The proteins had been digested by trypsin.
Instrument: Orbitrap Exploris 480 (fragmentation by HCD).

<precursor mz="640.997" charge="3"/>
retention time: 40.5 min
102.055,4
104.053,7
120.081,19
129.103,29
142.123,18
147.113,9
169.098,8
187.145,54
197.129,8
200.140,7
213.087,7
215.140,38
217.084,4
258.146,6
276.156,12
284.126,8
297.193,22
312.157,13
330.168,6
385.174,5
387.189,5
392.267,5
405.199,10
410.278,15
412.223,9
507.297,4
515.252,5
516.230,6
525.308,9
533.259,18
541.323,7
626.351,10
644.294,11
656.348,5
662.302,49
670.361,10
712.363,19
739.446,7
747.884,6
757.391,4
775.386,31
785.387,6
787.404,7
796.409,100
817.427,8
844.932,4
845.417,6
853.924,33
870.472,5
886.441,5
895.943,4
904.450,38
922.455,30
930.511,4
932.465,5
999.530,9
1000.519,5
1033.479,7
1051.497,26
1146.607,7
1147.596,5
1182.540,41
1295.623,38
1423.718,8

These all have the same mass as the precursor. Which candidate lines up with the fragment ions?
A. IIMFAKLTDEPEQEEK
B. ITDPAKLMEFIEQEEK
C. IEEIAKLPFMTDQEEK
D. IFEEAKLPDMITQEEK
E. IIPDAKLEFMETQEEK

Choice B (ITDPAKLMEFIEQEEK). Matched ions (b and y): 6 for A, 22 for B, 6 for C, 5 for D and 5 for E.

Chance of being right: 99%
Peak labels: E immonium = 102.055; M immonium = 104.053; F immonium = 120.081; y1-H2O = 129.103; y1 = 147.113; internal PA = 169.098; a2 = 187.145; b2-H2O = 197.129; internal AK = 200.140; internal DP = 213.087; b2 = 215.140; internal TD = 217.084; y2-H2O = 258.146; y2 = 276.156; internal DPA = 284.126; internal PAK = 297.193; b3-H2O = 312.157; b3 = 330.168; internal TDPA = 385.174; y3-H2O = 387.189; y3 = 405.199; internal PAKL = 410.278; internal DPAK = 412.223; y4-H2O = 515.252; y4-NH3 = 516.230; y4 = 533.259; b6 = 626.351; y5-H2O = 644.294; y5 = 662.302; internal PAKLME = 670.361; y11^2 = 712.363; b7 = 739.446; y12^2 = 747.884; y6 = 775.386; y13-H2O^2 = 787.404; y13^2 = 796.409; y14-NH3^2 = 845.417; y14^2 = 853.924; b8 = 870.472; y15^2 = 904.450; y7 = 922.455; b9 = 999.530; y8-H2O = 1033.479; y8 = 1051.497; y9 = 1182.540; y10 = 1295.623; y11 = 1423.718